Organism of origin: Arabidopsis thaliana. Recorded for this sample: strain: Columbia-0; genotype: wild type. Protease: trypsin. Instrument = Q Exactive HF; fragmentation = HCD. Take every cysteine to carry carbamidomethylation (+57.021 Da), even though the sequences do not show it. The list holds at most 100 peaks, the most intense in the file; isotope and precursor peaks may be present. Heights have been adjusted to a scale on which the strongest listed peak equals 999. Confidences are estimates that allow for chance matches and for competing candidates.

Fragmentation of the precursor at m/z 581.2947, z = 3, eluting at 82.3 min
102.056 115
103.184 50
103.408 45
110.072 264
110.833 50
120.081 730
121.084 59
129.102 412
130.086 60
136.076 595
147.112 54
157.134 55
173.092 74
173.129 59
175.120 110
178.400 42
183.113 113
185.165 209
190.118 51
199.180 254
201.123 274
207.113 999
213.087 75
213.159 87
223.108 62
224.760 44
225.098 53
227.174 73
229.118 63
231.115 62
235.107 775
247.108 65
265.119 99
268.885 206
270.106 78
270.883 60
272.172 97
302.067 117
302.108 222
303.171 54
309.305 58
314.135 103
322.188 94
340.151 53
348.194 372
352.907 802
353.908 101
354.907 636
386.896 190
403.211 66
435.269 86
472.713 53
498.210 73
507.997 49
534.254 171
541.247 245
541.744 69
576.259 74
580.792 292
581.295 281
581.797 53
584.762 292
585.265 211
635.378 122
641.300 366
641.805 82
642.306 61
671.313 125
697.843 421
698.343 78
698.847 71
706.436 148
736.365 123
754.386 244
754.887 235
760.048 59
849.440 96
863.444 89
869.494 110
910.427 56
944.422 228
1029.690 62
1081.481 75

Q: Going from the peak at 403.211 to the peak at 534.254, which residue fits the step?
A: Gap 131.043: methionine (M), residue mass 131.040.

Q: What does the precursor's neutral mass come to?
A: Computed: 1740.862 Da. Method: (m/z − 1.00728) × 3.

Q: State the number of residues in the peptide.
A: A total of 14 residues.

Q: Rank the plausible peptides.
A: SFILLSHCLHMMPR - 99%

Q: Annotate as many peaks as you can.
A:
110.07: imm. H
120.08: imm. F
121.08: imm. F iso1
173.13: internal LS-28
175.12: y1
183.11: internal LS-18
199.18: internal IL-28
201.12: internal LS
207.11: a2
225.10: internal SH
227.17: internal IL
235.11: b2
272.17: y2
348.19: b3
403.21: y3
472.71: y7^2
498.21: internal LSHC
534.25: y4
541.25: y8^2
541.74: y8^2 iso1
576.26: y9-17^2
581.30: prec^3
584.76: y9^2
585.27: y9^2 iso1
641.30: y10^2
641.81: y10^2 iso1
642.31: y10^2 iso2
671.31: y5
697.84: y11^2
698.34: y11^2 iso1
698.85: y11^2 iso2
754.39: y12^2
754.89: y12^2 iso1
944.42: y7
1081.48: y8

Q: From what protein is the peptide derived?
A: Lysine--tRNA ligase, cytoplasmic (At3g11710, Q9ZPI1), residues 217 to 230 (other genes whose proteins hold it: 1).